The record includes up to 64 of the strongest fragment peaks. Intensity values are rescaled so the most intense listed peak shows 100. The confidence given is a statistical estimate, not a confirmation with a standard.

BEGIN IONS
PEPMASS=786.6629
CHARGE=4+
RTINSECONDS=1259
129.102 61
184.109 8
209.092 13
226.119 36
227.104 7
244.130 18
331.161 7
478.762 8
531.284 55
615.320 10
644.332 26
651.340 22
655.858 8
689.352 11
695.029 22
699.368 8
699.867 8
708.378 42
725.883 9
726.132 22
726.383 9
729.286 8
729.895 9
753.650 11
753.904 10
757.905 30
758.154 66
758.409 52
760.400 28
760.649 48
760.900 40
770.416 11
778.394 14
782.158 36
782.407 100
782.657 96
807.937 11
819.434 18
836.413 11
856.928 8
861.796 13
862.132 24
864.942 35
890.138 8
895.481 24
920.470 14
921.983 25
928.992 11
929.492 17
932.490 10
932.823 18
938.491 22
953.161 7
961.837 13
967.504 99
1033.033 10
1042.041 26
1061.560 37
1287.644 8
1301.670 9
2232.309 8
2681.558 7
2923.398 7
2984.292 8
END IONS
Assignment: DKSETKVERVEPKSDKPEPKTDRTEKS, probability 0.90
Molecular formula: C131H223N39O50; Theoretical neutral mass: 3142.6106 Da; Intensity explained: 72%; Bond coverage: 12 of 26; Species: Trichoplusia ni; Neutral mass: 3142.622 Da
Peak assignments:
782.407  precursor-NH3⁴⁺
967.504  y25³⁺
782.657  precursor-NH3⁴⁺ iso1
758.154  y26⁴⁺ iso1
531.284  y9²⁺
758.409  y26⁴⁺ iso2
708.378  y12²⁺
1061.560  y9
226.119  b2-H2O
782.158  precursor-H2O⁴⁺
864.942  b15²⁺
757.905  y26⁴⁺
644.332  y11²⁺
1042.041  b18²⁺
921.983  y16²⁺
862.132  y22³⁺ iso1
895.481  y23³⁺
726.132  y25⁴⁺ iso1
695.029  b18³⁺
651.340  b11²⁺
938.491  y24³⁺
244.130  b2
929.492  b16²⁺ iso1
920.470  b16-NH3²⁺
861.796  y22³⁺
689.352  b6
836.413  y7
928.992  b16²⁺
1033.033  b18-H2O²⁺
726.383  y25⁴⁺ iso2
1301.670  b11
725.883  y25⁴⁺
699.867  b12²⁺
699.368  y12-H2O²⁺
331.161  b3
227.104  b2-NH3

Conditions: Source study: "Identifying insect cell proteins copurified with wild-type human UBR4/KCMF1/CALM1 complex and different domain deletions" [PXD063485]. Organism: Trichoplusia ni. Sample conditions: strain: High Five cells; material: purified recombinant human UBR4/KCMF1/CALM1 complex with copurified insect proteins; extract: HisTrap affinity and size-exclusion purification. Protein cleavage by Asp-N. Fragment spectra were generated by HCD and measured on Orbitrap Exploris 480.